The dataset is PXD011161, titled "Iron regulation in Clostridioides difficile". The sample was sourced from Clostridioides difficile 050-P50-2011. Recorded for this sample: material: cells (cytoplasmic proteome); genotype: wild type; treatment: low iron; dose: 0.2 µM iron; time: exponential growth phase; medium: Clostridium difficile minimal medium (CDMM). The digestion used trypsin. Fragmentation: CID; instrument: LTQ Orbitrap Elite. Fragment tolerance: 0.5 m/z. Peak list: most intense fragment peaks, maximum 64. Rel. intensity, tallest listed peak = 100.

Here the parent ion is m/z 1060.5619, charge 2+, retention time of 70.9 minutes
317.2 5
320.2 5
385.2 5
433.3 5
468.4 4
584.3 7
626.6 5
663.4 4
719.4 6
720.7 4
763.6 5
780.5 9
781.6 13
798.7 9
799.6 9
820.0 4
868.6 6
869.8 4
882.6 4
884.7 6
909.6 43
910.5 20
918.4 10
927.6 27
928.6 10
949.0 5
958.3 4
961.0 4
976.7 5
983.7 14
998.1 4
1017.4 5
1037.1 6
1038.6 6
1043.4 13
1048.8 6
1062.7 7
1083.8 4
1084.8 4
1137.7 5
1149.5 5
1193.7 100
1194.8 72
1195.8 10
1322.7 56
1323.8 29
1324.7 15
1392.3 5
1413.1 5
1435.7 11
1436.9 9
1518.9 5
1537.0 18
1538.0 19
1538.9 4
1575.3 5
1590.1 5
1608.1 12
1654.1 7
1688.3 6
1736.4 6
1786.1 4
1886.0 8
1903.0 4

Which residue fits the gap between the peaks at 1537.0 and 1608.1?
The peaks are 71.1 apart, matching alanine (A) with residue mass 71.0.

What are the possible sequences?
GLDVQATLEPITYSTVDVAK
Match confidence: 99%

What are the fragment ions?
* 317.2 = y3
* 385.2 = b4
* 584.3 = b6
* 719.4 = y7
* 780.5 = b8-H2O
* 781.6 = b8-NH3
* 798.7 = b8
* 868.6 = y16 2+
* 882.6 = y8
* 909.6 = b9-H2O
* 918.4 = y17 2+
* 927.6 = b9
* 928.6 = b9 isotope
* 983.7 = y9
* 1137.7 = b11
* 1193.7 = y11
* 1194.8 = y11 isotope
* 1322.7 = y12
* 1323.8 = y12 isotope
* 1435.7 = y13
* 1518.9 = y14-H2O
* 1537.0 = y14
* 1538.0 = y14 isotope
* 1608.1 = y15
* 1786.1 = b17-H2O
* 1886.0 = b18-NH3
* 1903.0 = b18

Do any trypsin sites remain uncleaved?
No missed sites.